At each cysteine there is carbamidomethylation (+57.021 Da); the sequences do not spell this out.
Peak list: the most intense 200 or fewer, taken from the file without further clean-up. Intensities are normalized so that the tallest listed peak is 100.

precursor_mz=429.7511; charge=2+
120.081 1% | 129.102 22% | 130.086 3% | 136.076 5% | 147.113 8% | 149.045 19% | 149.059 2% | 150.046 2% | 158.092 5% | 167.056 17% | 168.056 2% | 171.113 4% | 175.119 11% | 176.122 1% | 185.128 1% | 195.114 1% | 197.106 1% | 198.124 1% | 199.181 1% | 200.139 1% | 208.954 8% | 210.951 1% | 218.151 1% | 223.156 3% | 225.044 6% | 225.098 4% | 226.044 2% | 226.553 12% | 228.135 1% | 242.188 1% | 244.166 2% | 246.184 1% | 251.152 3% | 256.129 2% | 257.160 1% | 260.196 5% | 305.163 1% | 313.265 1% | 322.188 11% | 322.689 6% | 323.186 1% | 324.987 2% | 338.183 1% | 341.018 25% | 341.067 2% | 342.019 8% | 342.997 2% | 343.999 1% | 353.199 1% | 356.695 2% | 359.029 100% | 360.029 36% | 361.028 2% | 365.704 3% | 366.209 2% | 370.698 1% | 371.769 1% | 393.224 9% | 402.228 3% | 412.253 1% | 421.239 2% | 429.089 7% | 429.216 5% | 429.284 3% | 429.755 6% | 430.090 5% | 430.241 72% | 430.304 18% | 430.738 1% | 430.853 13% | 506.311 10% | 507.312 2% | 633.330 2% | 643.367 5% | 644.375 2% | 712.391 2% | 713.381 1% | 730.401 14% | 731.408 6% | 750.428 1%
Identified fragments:
y1 175.119
y2 322.188
y3 393.224
y4 506.311
y5 643.367
y6 730.401
y6++ 365.704
b3 353.199
y1-NH3 158.092
y2-NH3 305.163
y6-H2O 712.391
y6-NH3 713.381
y6-H2O++ 356.695
b2-H2O 198.124
p-NH3++ 421.239
p++ 429.755
internal SHI 338.183
imm. F 120.081
y1 isotope 176.122
y6++ isotope 366.209
y4 isotope 507.312
y5 isotope 644.375
y6 isotope 731.408
Rank 1: KSHIAFR - 99%
Formula: C39H63N13O9 | Monoisotopic mass: 857.4872 Da | Precursor mass error: +0.6 ppm | Share of listed intensity explained: 18% | Backbone bonds with an ion: 6 of 6 | From protein: pullulanase (Ferpe_1793, H9UEA3) | Position in protein: 753-759 | Species: Fervidobacterium pennivorans | Neutral mass: 857.488 Da | Residues whose order the peaks leave open: none

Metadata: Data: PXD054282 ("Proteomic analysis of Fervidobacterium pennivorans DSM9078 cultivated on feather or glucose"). Organism of origin: Fervidobacterium pennivorans DSM 9078. Experimental condition: strain: DSM 9078; genome: CP003260. Digestion: trypsin. Measurements were performed with Orbitrap Exploris 480 as the instrument.